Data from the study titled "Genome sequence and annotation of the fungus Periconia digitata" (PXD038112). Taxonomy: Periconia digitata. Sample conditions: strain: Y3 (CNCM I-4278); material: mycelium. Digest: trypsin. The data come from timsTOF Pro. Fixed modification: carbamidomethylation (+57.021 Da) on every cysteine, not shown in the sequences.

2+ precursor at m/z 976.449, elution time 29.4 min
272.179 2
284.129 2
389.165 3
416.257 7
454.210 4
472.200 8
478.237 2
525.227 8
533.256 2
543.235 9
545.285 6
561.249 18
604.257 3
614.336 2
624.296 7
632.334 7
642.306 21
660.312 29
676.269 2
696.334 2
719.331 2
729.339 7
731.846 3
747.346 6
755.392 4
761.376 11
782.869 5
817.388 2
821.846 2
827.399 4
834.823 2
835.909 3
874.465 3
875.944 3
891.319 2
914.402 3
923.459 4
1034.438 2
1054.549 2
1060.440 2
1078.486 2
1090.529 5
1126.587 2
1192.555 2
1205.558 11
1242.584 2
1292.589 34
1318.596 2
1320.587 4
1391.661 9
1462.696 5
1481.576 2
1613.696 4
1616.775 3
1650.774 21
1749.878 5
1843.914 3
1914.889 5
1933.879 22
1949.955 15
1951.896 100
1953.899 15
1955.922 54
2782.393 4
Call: DSVSTAVSDDTLESEGLAR
Estimated probability: 99%
Competing matches: none found
Modifications: none; Elemental formula: C78H130N22O36; Theoretical neutral mass: 1950.9018 Da; Share of listed intensity explained: 60%; Backbone bonds with an ion: 11 of 18; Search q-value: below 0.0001; Protein: Protein transport protein sec73 (PDIGIT_LOCUS10481, A0A9W4XMG6); Protein's organism: Periconia digitata; Precursor neutral mass: 1950.883 Da
Fragment ions: 389.165 b4 | 416.257 y4 | 472.200 b5-H2O | 533.256 a6 | 543.235 b6-H2O | 561.249 b6 | 632.334 y6 | 642.306 b7-H2O | 660.312 b7 | 696.334 y13++ | 729.339 b8-H2O | 731.846 y14++ | 747.346 b8 | 761.376 y7 | 874.465 y8 | 1060.440 b11-H2O | 1090.529 y10 | 1205.558 y11 | 1292.589 y12 | 1320.587 b13 | 1391.661 y13 | 1462.696 y14 | 1650.774 y16 | 1951.896 prec